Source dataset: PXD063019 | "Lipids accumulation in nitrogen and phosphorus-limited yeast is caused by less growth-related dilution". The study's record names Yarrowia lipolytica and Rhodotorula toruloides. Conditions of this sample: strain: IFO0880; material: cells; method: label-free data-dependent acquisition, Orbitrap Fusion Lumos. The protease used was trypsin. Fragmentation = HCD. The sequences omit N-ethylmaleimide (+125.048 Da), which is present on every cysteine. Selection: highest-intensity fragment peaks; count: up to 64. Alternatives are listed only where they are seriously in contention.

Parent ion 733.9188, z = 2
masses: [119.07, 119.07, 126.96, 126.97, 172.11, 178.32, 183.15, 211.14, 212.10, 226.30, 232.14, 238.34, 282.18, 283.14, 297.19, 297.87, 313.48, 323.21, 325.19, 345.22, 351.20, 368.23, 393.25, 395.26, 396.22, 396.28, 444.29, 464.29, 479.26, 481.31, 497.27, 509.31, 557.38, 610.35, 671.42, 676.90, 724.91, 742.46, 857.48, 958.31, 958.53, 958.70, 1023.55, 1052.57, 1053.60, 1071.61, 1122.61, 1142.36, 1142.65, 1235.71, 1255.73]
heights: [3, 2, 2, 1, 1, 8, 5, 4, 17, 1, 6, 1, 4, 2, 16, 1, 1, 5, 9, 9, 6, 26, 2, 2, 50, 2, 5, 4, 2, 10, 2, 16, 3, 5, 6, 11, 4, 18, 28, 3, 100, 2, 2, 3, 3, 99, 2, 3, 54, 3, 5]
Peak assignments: 232.14 [y2], 345.22 [y3], 444.29 [y4], 557.38 [y5], 671.42 [y6], 742.46 [y7], 857.48 [y8], 958.53 [y9], 1071.61 [y10], 1142.65 [y11], 1255.73 [y12], 676.90 [y13²⁺], 212.10 [b3], 325.19 [b4], 396.22 [b5], 509.31 [b6], 610.35 [b7], 1023.55 [b11], 1122.61 [b12], 1053.60 [y10-H2O], 297.19 [a4], 368.23 [a5], 481.31 [a6], 724.91 [prec-H2O²⁺], 183.15 [int(PL-CO)], 211.14 [int(PL)], 282.18 [int(PLA)], 395.26 [int(PLAI)]
Sequences that fit:
1. GGPLAITDANLVLGR: high
Modified residues: none
Calculated monoisotopic mass: 1465.8253 Da
Mass error: -1.5 ppm
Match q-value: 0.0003
Stretches of unproven order: G14-R15